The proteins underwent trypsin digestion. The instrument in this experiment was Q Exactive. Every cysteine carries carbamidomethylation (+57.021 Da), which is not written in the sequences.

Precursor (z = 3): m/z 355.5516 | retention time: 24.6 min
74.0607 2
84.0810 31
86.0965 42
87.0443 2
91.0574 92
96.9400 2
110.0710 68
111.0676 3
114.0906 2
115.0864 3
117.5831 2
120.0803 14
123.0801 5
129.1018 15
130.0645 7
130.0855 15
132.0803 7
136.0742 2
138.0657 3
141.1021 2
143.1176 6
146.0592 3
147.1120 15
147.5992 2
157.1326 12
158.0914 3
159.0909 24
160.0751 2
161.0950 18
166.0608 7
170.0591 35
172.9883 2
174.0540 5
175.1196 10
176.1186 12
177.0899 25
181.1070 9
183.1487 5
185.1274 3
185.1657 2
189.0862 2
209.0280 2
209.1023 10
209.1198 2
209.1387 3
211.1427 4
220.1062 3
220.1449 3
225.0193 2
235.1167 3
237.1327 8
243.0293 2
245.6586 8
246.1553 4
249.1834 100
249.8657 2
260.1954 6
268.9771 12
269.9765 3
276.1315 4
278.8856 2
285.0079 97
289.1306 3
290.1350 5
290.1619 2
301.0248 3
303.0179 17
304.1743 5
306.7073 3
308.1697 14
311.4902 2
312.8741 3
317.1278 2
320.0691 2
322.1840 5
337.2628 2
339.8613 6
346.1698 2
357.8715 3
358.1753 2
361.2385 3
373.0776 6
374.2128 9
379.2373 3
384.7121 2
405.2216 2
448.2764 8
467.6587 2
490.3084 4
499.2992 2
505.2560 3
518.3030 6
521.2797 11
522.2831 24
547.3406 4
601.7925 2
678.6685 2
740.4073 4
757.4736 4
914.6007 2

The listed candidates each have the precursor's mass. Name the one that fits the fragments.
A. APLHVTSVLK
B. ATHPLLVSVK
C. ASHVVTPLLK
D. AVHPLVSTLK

Which one? D, AVHPLVSTLK. Matched b and y ions by option: 5 for A, 2 for B, 3 for C and 11 for D.

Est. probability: 99%
Fragment ions: 147.11: y1 | 74.06: y1(2+) | 260.20: y2 | 361.24: y3 | 448.28: y4 | 547.34: y5 | 757.47: y7 | 379.24: y7(2+) | 308.17: b3 | 405.22: b4 | 518.30: b5 | 129.10: y1-H2O | 130.09: y1-NH3 | 290.16: b3-H2O | 143.12: a2 | 490.31: a5 | 84.08: immonium K-NH3 | 86.10: immonium L/I | 110.07: immonium H